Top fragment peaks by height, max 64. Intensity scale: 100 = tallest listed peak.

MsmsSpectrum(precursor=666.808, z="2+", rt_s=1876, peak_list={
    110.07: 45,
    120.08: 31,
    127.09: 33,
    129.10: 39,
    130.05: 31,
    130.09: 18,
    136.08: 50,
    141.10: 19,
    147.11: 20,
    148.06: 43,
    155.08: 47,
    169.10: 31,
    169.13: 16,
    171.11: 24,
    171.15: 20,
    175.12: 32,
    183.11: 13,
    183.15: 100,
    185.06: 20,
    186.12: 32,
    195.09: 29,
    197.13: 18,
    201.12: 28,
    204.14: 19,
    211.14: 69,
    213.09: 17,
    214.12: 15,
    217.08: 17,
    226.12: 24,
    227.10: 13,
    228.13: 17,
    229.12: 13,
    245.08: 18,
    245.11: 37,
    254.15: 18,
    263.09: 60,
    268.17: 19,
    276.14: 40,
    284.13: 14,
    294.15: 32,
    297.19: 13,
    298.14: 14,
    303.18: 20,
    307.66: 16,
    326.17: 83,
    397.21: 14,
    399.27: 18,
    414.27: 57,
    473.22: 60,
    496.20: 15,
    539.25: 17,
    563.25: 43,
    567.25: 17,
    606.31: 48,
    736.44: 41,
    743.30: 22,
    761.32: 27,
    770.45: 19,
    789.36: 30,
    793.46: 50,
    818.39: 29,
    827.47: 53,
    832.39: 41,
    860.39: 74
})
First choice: HGVPDGPEAPLDE, probability 99%
PTMs: none | Calculated mass: 1331.5994 Da | Intensity explained: 35% | Bonds covered: 7 of 12 | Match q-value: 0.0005 | Protein: Protein unc-93 homolog B1 (Unc93b1, Q8VCW4) | Protein positions: 23-35 | Species: Mus musculus | Neutral mass: 1331.601 Da
Peaks accounted for: 110.07 -> immonium H | 130.05 -> y1-H2O | 148.06 -> y1 | 195.09 -> b2 | 245.08 -> y2-H2O | 254.15 -> int. GVP | 263.09 -> y2 | 276.14 -> b3-H2O | 284.13 -> int. GPE | 294.15 -> b3 | 298.14 -> int. PEA | 326.17 -> int. PLD | 397.21 -> int. APLD | 473.22 -> y4 | 496.20 -> int. PDGPE | 563.25 -> b6 | 789.36 -> b8 | 832.39 -> a9 | 860.39 -> b9

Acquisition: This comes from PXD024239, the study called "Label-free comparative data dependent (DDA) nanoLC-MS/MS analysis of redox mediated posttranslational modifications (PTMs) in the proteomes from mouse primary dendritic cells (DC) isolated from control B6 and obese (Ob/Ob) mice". Sample: Mus musculus. The protease used was trypsin. Instrument: Q Exactive HF.